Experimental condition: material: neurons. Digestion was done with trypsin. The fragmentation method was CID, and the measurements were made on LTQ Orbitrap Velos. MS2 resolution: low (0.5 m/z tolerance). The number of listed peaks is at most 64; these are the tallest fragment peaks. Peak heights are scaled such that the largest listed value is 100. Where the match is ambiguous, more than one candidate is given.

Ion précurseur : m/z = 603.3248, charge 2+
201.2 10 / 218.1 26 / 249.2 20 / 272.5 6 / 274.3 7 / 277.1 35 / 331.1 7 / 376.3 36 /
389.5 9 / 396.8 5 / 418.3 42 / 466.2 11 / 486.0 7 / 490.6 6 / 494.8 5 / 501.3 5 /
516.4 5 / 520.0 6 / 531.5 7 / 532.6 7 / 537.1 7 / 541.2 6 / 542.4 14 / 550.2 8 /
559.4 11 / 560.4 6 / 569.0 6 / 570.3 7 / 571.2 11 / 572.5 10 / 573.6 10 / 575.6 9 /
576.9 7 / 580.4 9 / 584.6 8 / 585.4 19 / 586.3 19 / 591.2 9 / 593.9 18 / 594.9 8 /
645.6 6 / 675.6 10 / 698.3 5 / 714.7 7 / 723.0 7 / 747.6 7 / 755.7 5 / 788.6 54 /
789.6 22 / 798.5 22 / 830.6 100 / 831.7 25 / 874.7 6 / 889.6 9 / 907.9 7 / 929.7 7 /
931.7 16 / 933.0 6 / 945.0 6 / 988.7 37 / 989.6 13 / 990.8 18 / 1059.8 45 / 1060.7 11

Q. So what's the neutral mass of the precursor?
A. 1204.635 Da, where the mass equals 2 times (m/z − 1.00728).

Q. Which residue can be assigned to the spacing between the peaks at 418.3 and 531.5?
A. Observed difference: 113.2. Matching residue: leucine or isoleucine (L/I). Residue mass: 113.1.

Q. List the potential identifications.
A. YLVPSDITVAQ 99%

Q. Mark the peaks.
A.
218.1: y2
418.3: y4
531.5: y5
830.6: y8
929.7: y9
277.1: b2
376.3: b3
675.6: b6
788.6: b7
889.6: b8
988.7: b9
1059.8: b10
201.2: y2-NH3
542.4: b5-H2O
249.2: a2
789.6: b7 13C
831.7: y8 13C
989.6: b9 13C
1060.7: b10 13C

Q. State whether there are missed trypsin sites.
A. Missed cleavages: none.

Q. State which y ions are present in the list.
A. y2, y4, y5, y8 and y9.

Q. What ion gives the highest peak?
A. For m/z 830.6, the assignment is y8: the last 8 residues (PSDITVAQ), charge 1+.

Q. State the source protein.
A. Gamma-aminobutyric acid receptor-associated protein-like 2 (GABARAPL2, P60520), residues 49 to 59.